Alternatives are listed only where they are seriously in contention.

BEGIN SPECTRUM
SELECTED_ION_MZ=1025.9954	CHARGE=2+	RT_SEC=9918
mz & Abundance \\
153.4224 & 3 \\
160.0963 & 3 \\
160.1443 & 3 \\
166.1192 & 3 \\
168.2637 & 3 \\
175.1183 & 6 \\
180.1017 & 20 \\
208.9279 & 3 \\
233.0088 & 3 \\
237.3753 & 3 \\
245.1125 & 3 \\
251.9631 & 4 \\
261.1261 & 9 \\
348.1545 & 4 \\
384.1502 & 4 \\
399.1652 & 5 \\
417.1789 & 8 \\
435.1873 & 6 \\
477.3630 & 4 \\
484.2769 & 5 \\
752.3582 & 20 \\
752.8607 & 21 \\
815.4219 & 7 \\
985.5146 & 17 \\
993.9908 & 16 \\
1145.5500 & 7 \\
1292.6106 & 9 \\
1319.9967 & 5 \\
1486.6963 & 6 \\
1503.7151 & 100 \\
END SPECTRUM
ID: LM[Oxidation]SSLPNFC[Carbamidomethyl]GIFNHLER
How sure: 99%
Mods: oxidation on M2 and carbamidomethylation on C9 | Elemental formula: C90H139N25O26S2 | Matched intensity: 78% | Source protein: KH domain-containing RNA-binding protein QKI (QKI, Q96PU8) | Location: 27-43 | Measured neutral mass: 2049.976 Da
Peak assignments: [(175.1183, "y1"), (815.4219, "y6"), (985.5146, "y8"), (1145.5500, "y9"), (1292.6106, "y10"), (1503.7151, "y12"), (752.3582, "y12²⁺"), (261.1261, "b2"), (348.1545, "b3"), (435.1873, "b4"), (1486.6963, "y12-NH3"), (417.1789, "b4-H2O"), (484.2769, "b5-CH4SO"), (993.9908, "precursor-CH4SO²⁺"), (752.8607, "y12²⁺+i")]

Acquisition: The origin of the sample is Homo sapiens. Conditions of this sample: strain: K562; treatment: none (nuclear proteome); extract: nuclear extract, FASP digest; method: label-free, SAX fractionation; fraction: SAX pH 4. Enzyme used for proteolysis: trypsin. Fragmentation was carried out by HCD.